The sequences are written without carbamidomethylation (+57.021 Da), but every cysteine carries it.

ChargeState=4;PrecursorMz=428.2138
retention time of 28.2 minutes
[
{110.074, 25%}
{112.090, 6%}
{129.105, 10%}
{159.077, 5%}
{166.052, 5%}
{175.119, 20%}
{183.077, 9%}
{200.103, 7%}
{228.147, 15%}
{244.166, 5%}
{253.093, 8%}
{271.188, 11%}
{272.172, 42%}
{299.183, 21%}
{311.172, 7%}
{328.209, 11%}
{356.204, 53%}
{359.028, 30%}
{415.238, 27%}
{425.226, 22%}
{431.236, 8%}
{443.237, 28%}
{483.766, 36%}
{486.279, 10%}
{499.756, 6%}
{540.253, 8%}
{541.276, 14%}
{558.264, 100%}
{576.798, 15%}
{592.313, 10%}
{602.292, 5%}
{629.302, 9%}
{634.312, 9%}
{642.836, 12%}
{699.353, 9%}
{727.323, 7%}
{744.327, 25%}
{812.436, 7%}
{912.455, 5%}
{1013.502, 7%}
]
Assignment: RAAGSDADHLREQQR [0.90]
PTMs: none
Precursor mass error: -5.4 ppm
Share of listed intensity explained: 69%
Bonds covered: 10 of 14
Protein: Pericentrin (PCNT, O95613)
Position in protein: 2959-2973
Taxon: Homo sapiens
Stretches of unproven order: R1-A2, L10-E12
Peak annotations:
y1: 175.12
internal AAG: 200.10
b2: 228.15
internal DH: 253.09
a3: 271.19
b3: 299.18
a4: 328.21
b4: 356.20
y6^2: 415.24
b5-18: 425.23
y3: 431.24
b5: 443.24
y7^2: 483.77
b6-18: 540.25
y8^2: 541.28
b6: 558.26
y9^2: 576.80
b7: 629.30
y10^2: 634.31
y5-17: 699.35
b8: 744.33
y6-17: 812.44

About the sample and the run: The biological source of the sample is Homo sapiens. Recorded for this sample: strain: HEK293T; material: cells; method: Q Exactive, data-dependent MS/MS. The enzyme used for digestion was trypsin. Fragmentation was done with HCD.